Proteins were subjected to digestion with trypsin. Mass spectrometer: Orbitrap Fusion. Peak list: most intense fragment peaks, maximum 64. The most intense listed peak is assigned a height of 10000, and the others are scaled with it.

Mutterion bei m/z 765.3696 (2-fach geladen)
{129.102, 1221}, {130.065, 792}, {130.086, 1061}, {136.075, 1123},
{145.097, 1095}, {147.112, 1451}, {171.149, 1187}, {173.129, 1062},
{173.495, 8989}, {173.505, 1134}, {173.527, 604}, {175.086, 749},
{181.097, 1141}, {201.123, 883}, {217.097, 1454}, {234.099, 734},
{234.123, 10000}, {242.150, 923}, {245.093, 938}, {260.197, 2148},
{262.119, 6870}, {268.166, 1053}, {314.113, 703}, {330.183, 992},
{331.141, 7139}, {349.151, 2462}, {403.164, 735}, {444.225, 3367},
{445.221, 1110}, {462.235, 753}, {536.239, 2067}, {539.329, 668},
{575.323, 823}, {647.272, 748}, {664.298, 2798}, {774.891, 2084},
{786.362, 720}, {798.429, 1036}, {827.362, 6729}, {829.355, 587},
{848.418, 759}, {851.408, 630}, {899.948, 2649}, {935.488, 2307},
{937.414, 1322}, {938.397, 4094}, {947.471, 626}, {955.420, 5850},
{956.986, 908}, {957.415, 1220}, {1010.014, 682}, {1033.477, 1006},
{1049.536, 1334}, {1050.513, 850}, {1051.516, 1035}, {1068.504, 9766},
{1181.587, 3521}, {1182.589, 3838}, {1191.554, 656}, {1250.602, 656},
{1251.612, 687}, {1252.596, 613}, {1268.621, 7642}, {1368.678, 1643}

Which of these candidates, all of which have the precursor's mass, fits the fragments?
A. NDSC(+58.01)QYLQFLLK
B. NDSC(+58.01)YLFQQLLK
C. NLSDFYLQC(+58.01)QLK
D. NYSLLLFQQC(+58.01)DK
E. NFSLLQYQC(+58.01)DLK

E. b and y ions with a match: 2 for A, 2 for B, 2 for C, 2 for D and 13 for E.

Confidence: very strong, 99%
Peak annotations: a2+ (234.123), y8+ (1068.504), y10+ (1268.621), b3-H2O+ (331.141), b2+ (262.119), y6+ (827.362), y7+ (955.420), y7-NH3+ (938.397), y9+ isotope (1182.589), y9+ (1181.587), b4-H2O+ (444.225), y5+ (664.298), b3+ (349.151), y2+ (260.197), y4+ (536.239), y1+ (147.112), y7-H2O+ (937.414), y1-H2O+ (129.102), imm(Y) (136.075), int(SL-CO) (173.129), y1-NH3+ (130.086), b2-NH3+ (245.093), int(LQ) (242.150), int(SL) (201.123), b5+ (575.323), b4+ (462.235), y5-NH3+ (647.272), y10-H2O+ isotope (1251.612), y10-H2O+ (1250.602)